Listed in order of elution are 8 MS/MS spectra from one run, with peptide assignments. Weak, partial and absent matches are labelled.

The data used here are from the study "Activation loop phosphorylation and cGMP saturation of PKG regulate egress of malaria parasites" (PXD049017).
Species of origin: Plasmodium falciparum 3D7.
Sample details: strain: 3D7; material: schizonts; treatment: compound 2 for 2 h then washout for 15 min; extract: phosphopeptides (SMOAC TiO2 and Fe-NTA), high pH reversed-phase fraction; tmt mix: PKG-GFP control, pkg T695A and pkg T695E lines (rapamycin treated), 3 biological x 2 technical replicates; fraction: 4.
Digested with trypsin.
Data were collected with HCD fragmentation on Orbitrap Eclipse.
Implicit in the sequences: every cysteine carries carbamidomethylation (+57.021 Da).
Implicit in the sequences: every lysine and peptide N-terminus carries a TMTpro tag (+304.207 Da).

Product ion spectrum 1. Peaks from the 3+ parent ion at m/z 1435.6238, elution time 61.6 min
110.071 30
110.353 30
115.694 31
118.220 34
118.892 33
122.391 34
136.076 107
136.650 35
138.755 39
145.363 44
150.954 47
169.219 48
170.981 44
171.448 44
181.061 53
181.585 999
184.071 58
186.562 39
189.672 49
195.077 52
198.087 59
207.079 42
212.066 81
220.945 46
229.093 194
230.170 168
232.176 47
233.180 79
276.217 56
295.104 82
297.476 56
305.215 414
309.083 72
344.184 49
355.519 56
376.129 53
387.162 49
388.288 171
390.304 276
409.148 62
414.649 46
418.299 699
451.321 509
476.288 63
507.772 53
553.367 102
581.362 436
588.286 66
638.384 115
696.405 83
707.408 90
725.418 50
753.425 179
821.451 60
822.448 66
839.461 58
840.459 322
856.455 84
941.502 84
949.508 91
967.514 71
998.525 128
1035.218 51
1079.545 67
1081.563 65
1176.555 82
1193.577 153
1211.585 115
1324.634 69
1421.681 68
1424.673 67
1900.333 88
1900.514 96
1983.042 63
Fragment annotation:
136.08,Y immonium
229.09,internal-NN
305.22,intact tag
376.13,internal-NNM[Oxidation]
387.16,internal-GSNQ
390.30,a(1)+
418.30,b(1)+
451.32,y(1)+
553.37,a(2)+
581.36,b(2)+
638.38,b(3)+
696.41,y(3)+
707.41,b(4)-H2O+
725.42,b(4)+
753.43,y(4)+
821.45,b(5)-H2O+
839.46,b(5)+
840.46,y(5)+
941.50,y(6)+
949.51,b(6)-H2O+
967.51,b(6)+
998.53,y(7)+
1081.56,y(8)-CH4SO+
1193.58,b(8)-H2O+
1211.59,b(8)+
Call: LYGSNQEDET[Phospho]STNNNM[Oxidation]NNNYVNNEM[Oxidation]GTSGNMK
Confidence: weak, 40%
Alternatives: LYGSNQEDETS[Phospho]TNNNM[Oxidation]NNNYVNNEM[Oxidation]GTSGNMK, very weak, 35%; LYGSNQEDETST[Phospho]NNNM[Oxidation]NNNYVNNEM[Oxidation]GTSGNMK, very weak, 15%; another sequence or form, very weak, 10%

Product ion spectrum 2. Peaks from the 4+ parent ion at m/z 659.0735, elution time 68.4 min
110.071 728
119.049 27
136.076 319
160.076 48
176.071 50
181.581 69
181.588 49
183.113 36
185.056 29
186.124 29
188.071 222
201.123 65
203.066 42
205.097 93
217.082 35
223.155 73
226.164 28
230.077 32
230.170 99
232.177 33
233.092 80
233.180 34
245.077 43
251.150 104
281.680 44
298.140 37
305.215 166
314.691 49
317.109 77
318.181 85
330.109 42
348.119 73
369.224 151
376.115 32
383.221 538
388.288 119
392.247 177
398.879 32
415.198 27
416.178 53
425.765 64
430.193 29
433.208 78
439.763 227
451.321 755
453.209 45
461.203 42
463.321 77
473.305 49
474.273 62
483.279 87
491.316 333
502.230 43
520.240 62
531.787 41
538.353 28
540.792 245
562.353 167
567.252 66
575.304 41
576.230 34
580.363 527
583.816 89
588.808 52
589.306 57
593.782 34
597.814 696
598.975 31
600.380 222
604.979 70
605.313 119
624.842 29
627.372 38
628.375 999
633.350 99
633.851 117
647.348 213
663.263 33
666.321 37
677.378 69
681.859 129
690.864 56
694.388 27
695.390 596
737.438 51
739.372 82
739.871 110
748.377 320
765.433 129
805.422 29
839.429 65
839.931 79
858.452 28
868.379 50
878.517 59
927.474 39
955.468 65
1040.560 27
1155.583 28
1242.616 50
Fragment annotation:
110.07,H immonium
136.08,Y immonium
183.11,internal-LS-H2O
185.06,internal-SD-H2O
201.12,internal-LS
203.07,internal-SD
217.08,internal-DE-CO
223.16,internal-HL-CO
226.16,y(1)++
230.08,internal-DN
245.08,internal-DE
251.15,internal-HL
281.68,y(2)-H2O++
305.22,intact tag
314.69,b(3)++
317.11,internal-SDN
383.22,b(4)++
392.25,b(1)+
398.88,b(8)+++
416.18,internal-SDNV
430.19,internal-LSDN
439.76,b(5)++
451.32,y(1)+
453.21,internal-HLSD
463.32,a(2)+
473.31,b(2)-H2O+
474.27,b(6)-H2O++
483.28,b(6)++
491.32,b(2)+
502.23,y(14)++++
531.79,b(7)-H2O++
540.79,b(7)++
562.35,y(2)-H2O+
580.36,y(2)+
588.81,b(8)-H2O++
589.31,b(8)-NH3++
597.81,b(8)++
600.38,a(3)+
628.38,b(3)+
647.35,b(9)++
677.38,y(3)-H2O+
681.86,b(10)-H2O++
690.86,b(10)++
695.39,y(3)+
737.44,a(4)+
739.37,b(11)-H2O++
739.87,b(11)-NH3++
748.38,b(11)++
765.43,b(4)+
839.43,b(13)-H3PO4++
839.93,b(13)-H3PO4++ M+1
858.45,y(4)+
878.52,b(5)+
927.47,y(5)-H3PO4+
1040.56,y(6)-H3PO4+
1155.58,y(7)-H3PO4+
1242.62,y(8)-H3PO4+
Call: SVHHLSDNVSDLS[Phospho]YDEK
Confidence: strong, 90%
Alternatives: SVHHLSDNVS[Phospho]DLSYDEK, very weak, 10%

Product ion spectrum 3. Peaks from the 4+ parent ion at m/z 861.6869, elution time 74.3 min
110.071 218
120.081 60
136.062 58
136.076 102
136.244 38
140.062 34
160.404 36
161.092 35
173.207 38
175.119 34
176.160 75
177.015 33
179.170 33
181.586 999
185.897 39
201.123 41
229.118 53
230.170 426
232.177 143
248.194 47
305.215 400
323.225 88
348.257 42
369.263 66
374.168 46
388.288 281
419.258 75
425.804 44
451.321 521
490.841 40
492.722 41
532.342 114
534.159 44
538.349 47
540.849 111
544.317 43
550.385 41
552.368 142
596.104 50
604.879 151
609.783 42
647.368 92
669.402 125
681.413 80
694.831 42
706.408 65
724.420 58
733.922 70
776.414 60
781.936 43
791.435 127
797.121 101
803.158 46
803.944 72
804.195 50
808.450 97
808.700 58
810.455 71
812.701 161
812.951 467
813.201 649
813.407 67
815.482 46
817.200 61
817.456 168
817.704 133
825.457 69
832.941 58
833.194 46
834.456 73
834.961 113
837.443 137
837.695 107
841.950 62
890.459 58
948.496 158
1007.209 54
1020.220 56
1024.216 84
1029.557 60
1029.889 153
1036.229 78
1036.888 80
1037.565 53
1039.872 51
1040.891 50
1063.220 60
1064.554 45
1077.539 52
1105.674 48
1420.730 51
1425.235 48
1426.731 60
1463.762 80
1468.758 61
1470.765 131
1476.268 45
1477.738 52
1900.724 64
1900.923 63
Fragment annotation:
305.22,intact tag
369.26,b(1)++
425.80,b(2)++
451.32,y(1)+
532.34,b(4)-NH3++
540.85,b(4)++
552.37,y(2)+
604.88,b(5)++
669.40,b(6)++
681.41,y(3)+
724.42,b(11)+++
733.92,b(7)++
781.94,b(8)-H2O++
810.46,y(4)+
Call: KLTEQEENGTKES[Phospho]S[Phospho]EETK
Confidence: weak, 55%
Alternatives: KLTEQEENGT[Phospho]KESS[Phospho]EETK, very weak, 20%; KLTEQEENGT[Phospho]KES[Phospho]SEETK, very weak, 20%

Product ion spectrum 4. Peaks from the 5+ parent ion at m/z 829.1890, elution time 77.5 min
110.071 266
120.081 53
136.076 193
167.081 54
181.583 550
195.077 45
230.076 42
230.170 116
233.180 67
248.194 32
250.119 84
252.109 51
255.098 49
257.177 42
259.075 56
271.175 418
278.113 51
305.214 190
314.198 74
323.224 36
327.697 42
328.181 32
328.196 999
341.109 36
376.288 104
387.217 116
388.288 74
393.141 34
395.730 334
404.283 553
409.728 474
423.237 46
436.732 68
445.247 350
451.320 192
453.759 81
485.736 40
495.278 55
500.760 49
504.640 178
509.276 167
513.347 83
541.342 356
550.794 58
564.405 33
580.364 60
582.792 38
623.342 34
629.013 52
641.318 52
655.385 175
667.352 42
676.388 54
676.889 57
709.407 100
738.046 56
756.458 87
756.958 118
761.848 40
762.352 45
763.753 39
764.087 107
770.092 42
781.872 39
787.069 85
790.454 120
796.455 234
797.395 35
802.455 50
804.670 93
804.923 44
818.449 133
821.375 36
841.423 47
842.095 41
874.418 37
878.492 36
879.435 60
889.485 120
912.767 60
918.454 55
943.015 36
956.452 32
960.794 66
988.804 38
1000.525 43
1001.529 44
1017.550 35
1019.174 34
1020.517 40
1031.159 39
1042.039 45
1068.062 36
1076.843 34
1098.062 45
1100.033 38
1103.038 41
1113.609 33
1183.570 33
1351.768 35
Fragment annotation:
110.07,H immonium
120.08,F immonium
136.08,Y immonium
230.08,internal-DN
250.12,internal-NY-CO
252.11,internal-HN
271.18,b(2)++
278.11,internal-NY
305.21,intact tag
328.20,b(3)++
376.29,a(1)+
404.28,b(1)+
409.73,b(4)++
436.73,b(5)-NH3++
445.25,b(5)++
451.32,y(1)+
500.76,b(6)-NH3++
504.64,y(7)+++
509.28,b(6)++
513.35,a(2)+
541.34,b(2)+
580.36,y(2)+
582.79,b(7)++
629.01,y(10)+++
655.39,b(3)+
667.35,y(11)+++
709.41,y(3)+
756.46,y(7)++
756.96,y(7)++ M+1
761.85,b(10)++
762.35,b(10)++ M+1
790.45,a(4)+
818.45,b(4)+
878.49,y(9)++
889.49,b(5)+
943.02,y(10)++
1000.53,y(11)++
1017.55,b(6)+
1042.04,y(12)-H2O++
Call: VHNYAQM[Oxidation]EDNY[Phospho]FETDEEDKRVDEEK
Confidence: moderate, 65%
Alternatives: VHNYAQM[Oxidation]EDNYFET[Phospho]DEEDKRVDEEK, very weak, 30%

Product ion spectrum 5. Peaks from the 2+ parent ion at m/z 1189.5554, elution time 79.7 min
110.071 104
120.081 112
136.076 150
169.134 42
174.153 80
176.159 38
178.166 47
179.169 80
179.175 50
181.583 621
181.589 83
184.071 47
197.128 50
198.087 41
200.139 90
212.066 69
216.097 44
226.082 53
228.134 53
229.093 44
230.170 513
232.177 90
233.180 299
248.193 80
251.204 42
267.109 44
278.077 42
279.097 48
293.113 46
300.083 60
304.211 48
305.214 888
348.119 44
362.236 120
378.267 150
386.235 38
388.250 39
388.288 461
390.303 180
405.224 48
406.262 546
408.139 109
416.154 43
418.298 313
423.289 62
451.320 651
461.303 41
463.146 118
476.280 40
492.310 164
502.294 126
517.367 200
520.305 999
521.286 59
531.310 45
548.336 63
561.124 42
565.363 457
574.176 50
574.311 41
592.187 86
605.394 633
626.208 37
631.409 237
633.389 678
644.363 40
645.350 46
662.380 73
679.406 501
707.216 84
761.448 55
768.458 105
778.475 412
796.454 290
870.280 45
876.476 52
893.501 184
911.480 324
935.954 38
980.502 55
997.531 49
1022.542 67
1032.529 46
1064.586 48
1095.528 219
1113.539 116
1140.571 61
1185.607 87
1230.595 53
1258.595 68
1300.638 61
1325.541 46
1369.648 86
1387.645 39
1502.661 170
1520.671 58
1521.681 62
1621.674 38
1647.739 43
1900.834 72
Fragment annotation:
136.08,Y immonium
200.14,internal-NI-CO
228.13,internal-NI
229.09,internal-NN
279.10,internal-YD
293.11,internal-YE
305.21,intact tag
378.27,a(1)+
406.26,b(1)+
408.14,internal-DYE
451.32,y(1)+
492.31,a(2)+
502.29,b(2)-H2O+
520.31,b(2)+
548.34,y(2)-NH3+
561.12,internal-YDS[Phospho]D
565.36,y(2)+
605.39,a(3)+
633.39,b(3)+
662.38,y(3)-NH3+
679.41,y(3)+
761.45,y(4)-NH3+
768.46,a(4)+
778.48,y(4)+
796.45,b(4)+
876.48,y(5)-NH3+
893.50,y(5)+
911.48,b(5)+
980.50,b(6)-H3PO4+
1022.54,y(6)+
1095.53,b(7)-H3PO4+
1140.57,prec-H3PO4++
1185.61,y(7)+
1258.60,b(8)-H3PO4+
1300.64,y(8)+
1369.65,y(9)-H3PO4+
1387.65,b(9)-H3PO4+
1502.66,b(10)-H3PO4+
1647.74,y(11)-H3PO4+
Call: TNIYDS[Phospho]DYEDVNNK
Confidence: very strong, 99%

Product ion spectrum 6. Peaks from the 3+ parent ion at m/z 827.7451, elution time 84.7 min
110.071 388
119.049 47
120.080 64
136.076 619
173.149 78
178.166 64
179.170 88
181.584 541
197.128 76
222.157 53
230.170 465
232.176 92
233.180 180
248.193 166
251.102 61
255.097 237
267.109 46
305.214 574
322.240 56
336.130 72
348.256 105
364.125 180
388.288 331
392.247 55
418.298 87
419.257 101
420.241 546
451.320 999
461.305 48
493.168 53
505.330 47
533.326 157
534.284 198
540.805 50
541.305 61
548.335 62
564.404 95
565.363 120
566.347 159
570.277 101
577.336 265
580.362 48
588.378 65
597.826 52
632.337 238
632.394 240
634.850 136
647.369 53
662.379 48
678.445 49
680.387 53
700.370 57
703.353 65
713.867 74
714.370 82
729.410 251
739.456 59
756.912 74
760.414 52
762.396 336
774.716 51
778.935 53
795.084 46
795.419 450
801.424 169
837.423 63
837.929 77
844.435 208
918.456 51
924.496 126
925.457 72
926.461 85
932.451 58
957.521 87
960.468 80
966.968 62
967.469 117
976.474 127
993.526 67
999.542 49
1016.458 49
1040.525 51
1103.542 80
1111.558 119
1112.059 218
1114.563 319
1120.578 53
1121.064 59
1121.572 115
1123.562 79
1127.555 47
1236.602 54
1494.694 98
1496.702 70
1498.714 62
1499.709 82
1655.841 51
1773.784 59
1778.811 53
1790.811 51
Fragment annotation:
136.08,Y immonium
305.21,intact tag
392.25,a(1)+
420.24,b(1)+
451.32,y(1)+
505.33,a(2)+
533.33,b(2)+
540.81,b(6)++
541.31,b(6)++ M+1
548.34,y(2)-H2O+
566.35,y(2)+
597.83,b(7)++
632.34,b(8)-H3PO4++
632.39,b(3)+
713.87,b(9)-H3PO4++
714.37,b(9)-H3PO4++ M+1
729.41,y(3)+
795.08,prec-H3PO4+++
844.44,y(4)+
924.50,b(5)+
957.52,y(5)+
966.97,b(13)-H3PO4++
967.47,b(13)-H3PO4++ M+1
1120.58,y(6)+
Call: DIVYERNS[Phospho]YIDYDK
Confidence: very strong, 99%

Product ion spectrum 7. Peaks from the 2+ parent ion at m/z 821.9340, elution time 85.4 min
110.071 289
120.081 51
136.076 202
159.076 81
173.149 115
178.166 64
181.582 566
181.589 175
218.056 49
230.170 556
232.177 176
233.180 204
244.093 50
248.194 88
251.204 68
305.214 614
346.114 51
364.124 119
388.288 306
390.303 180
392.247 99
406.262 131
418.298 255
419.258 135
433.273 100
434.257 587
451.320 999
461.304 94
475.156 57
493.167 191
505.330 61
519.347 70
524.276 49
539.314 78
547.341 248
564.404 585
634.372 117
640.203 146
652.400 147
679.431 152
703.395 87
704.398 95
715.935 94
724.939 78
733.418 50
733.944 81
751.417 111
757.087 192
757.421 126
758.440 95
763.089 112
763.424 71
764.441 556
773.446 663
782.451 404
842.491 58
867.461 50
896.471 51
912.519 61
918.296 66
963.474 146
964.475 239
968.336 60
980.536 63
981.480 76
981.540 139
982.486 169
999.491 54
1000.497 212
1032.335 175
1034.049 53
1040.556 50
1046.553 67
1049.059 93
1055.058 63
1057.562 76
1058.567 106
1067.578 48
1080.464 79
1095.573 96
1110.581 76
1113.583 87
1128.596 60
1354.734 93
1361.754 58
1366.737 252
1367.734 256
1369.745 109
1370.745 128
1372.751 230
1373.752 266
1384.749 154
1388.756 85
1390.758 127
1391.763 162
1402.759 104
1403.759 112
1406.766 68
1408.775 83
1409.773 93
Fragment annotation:
136.08,Y immonium
305.21,intact tag
406.26,a(1)+
434.26,b(1)+
451.32,y(1)+
519.35,a(2)+
547.34,b(2)+
564.40,y(2)+
634.37,b(3)+
679.43,y(3)+
703.40,b(4)-H3PO4+
842.49,y(4)+
981.48,b(6)-H3PO4+
Call: ELSS[Phospho]YDIK
Confidence: strong, 90%
Alternatives: ELS[Phospho]SYDIK, very weak, 5%

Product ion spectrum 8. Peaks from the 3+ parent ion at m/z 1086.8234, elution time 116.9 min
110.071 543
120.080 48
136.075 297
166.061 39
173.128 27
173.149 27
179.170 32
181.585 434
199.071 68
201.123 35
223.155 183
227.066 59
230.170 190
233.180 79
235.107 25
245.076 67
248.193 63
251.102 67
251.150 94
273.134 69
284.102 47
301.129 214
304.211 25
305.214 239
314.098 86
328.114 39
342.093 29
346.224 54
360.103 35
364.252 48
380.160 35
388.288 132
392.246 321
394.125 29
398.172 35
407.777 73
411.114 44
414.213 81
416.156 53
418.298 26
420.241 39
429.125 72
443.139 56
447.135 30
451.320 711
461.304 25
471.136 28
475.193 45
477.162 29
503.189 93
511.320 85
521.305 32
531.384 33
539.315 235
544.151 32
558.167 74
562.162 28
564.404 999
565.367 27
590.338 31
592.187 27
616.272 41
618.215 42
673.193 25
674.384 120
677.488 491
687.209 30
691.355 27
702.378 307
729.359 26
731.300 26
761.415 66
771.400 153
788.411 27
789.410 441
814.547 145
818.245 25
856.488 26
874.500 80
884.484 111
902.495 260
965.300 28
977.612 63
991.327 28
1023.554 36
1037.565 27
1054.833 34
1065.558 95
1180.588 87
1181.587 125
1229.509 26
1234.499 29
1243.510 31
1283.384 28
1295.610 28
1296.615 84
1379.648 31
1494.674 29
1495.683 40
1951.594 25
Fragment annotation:
110.07,H immonium
120.08,F immonium
136.08,Y immonium
173.13,internal-SI-CO
201.12,internal-SI
223.16,internal-HI-CO
227.07,internal-DE-H2O
245.08,internal-DE
251.10,internal-YS
251.15,internal-HI
273.13,internal-YH-CO
301.13,internal-YH
305.21,intact tag
342.09,internal-DED-H2O
360.10,internal-DED
364.25,a(1)+
380.16,internal-FYS-H2O
392.25,b(1)+
394.13,internal-YDD
398.17,internal-FYS
407.78,y(4)++
414.21,internal-YHI
416.16,internal-DYH
447.14,internal-DEDS
451.32,y(1)+
503.19,internal-SDYH
511.32,a(2)+
521.31,b(2)-H2O+
539.32,b(2)+
564.40,y(2)+
590.34,y(7)++
674.38,a(3)+
677.49,y(3)+
702.38,b(3)+
761.42,a(4)+
771.40,b(4)-H2O+
789.41,b(4)+
814.55,y(4)+
874.50,a(5)+
884.48,b(5)-H2O+
902.50,b(5)+
977.61,y(5)+
1037.57,a(6)+
1065.56,b(6)+
1180.59,b(7)+
1181.59,b(7)+ M+1
1295.61,b(8)+
Call: SFYSIYDDT[Phospho]DEDEDSDYHILK
Confidence: moderate, 70%
Alternatives: SFYSIYDDTDEDEDS[Phospho]DYHILK, very weak, 25%